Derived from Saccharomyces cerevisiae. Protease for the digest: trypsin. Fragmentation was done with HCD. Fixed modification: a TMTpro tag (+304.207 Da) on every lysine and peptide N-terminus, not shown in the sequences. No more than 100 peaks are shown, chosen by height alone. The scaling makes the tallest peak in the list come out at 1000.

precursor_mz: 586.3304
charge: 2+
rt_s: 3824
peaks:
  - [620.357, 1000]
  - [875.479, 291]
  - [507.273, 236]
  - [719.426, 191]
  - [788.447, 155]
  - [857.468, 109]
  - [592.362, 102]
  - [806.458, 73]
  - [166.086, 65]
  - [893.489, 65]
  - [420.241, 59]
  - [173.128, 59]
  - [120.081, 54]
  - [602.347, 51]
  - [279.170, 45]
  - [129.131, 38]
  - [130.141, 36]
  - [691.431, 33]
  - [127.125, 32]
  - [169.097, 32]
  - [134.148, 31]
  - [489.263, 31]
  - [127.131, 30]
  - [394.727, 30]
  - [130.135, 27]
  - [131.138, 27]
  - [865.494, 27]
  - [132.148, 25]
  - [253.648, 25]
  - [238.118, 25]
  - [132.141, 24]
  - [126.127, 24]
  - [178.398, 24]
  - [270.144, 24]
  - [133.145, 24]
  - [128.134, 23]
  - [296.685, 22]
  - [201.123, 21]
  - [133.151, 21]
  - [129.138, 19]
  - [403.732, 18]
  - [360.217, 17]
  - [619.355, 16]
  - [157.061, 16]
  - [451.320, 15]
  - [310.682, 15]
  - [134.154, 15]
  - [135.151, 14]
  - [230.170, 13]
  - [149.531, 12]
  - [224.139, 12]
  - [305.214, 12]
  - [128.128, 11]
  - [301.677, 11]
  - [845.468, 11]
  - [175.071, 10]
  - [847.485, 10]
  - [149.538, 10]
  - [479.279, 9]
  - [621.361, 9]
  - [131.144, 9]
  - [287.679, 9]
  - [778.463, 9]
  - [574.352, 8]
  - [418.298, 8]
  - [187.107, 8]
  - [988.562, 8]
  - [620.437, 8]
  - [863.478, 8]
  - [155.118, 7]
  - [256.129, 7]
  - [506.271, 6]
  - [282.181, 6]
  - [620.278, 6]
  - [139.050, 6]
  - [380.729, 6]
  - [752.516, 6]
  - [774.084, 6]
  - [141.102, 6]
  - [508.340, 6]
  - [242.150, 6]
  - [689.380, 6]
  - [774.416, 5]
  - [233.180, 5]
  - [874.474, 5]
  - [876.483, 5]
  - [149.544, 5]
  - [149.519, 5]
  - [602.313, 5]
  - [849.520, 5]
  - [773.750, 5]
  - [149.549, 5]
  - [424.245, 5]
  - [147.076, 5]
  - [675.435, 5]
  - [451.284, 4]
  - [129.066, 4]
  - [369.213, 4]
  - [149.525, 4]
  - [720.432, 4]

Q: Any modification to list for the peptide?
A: No, nothing to report.

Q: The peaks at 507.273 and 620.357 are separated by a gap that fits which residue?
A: Gap 113.084: leucine or isoleucine (L/I), residue mass 113.084.

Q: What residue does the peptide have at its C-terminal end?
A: Phenylalanine (F)

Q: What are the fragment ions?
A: {"166.086": "y_1", "279.170": "y_2", "420.241": "b_1", "507.273": "b_2", "620.357": "b_3", "719.426": "b_4", "806.458": "b_5", "893.489": "b_6", "489.263": "b_2-H2O", "602.347": "b_3-H2O", "788.447": "b_5-H2O", "875.479": "b_6-H2O", "988.562": "b_7-H2O", "479.279": "a_2", "592.362": "a_3", "691.431": "a_4", "778.463": "a_5", "865.494": "a_6", "147.076": "internal SS-CO", "157.061": "internal SS-H2O", "169.097": "internal VS-H2O", "173.128": "internal SL-CO", "175.071": "internal SS", "187.107": "internal VS", "201.123": "internal SL", "120.081": "immonium F", "305.214": "tag ion", "126.127": "reporter ion", "127.125": "reporter ion", "127.131": "reporter ion", "128.128": "reporter ion", "128.134": "reporter ion", "129.131": "reporter ion", "129.138": "reporter ion", "130.135": "reporter ion", "130.141": "reporter ion", "131.138": "reporter ion", "131.144": "reporter ion", "132.141": "reporter ion", "132.148": "reporter ion", "133.145": "reporter ion", "133.151": "reporter ion", "134.148": "reporter ion", "134.154": "reporter ion", "135.151": "reporter ion", "621.361": "b_3 13C", "720.432": "b_4 13C", "876.483": "b_6-H2O 13C"}

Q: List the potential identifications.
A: DSLVSSLF (99%)

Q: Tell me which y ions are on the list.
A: y1 and y2.